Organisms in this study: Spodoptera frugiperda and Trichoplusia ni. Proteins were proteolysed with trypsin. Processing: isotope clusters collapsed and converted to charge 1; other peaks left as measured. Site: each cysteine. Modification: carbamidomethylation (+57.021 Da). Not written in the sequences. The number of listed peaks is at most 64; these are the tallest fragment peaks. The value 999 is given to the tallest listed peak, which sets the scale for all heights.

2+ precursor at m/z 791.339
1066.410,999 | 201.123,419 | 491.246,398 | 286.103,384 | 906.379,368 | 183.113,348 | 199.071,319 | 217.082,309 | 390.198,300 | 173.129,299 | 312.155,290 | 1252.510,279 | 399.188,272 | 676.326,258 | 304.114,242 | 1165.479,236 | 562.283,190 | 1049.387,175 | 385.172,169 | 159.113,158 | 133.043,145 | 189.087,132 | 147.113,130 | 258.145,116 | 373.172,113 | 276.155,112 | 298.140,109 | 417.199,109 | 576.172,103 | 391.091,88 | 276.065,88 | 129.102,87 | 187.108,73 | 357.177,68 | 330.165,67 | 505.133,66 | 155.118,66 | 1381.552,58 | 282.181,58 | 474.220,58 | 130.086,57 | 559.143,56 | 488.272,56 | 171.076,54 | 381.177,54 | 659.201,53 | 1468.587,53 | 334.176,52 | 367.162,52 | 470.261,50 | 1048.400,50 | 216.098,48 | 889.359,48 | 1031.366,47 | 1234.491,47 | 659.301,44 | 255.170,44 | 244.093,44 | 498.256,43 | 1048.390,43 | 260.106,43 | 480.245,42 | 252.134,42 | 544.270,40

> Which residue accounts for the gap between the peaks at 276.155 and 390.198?
The spacing comes out at 114.043. That corresponds to asparagine (N), residue mass 114.043.

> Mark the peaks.
147.11 y1, 276.16 y2, 390.20 y3, 491.25 y4, 562.28 y5, 676.33 y6, 906.38 y8, 1066.41 y9, 1165.48 y10, 1252.51 y11, 1381.55 y12, 1468.59 y13, 201.12 b2, 330.17 b3, 417.20 b4, 129.10 y1-H2O, 130.09 y1-NH3, 258.15 y2-H2O, 373.17 y3-NH3, 474.22 y4-NH3, 544.27 y5-H2O, 659.30 y6-NH3, 889.36 y8-NH3, 1048.40 y9-H2O, 1049.39 y9-NH3, 1234.49 y11-H2O, 183.11 b2-H2O, 312.16 b3-H2O, 399.19 b4-H2O, 498.26 b5-H2O, 173.13 a2, 159.11 int. SV-CO, 187.11 int. SV, 189.09 int. SE-CO, 199.07 int. SE-H2O, 216.10 int. TN, 217.08 int. SE, 244.09 int. NE, 260.11 int. VC, 276.07 int. CD, 286.10 int. SES-H2O, 304.11 int. SES, 391.09 int. CDD, 505.13 int. CDDN, 133.04 immonium C(cam)

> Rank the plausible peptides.
1) LSESVCDDNATNEK | 0.99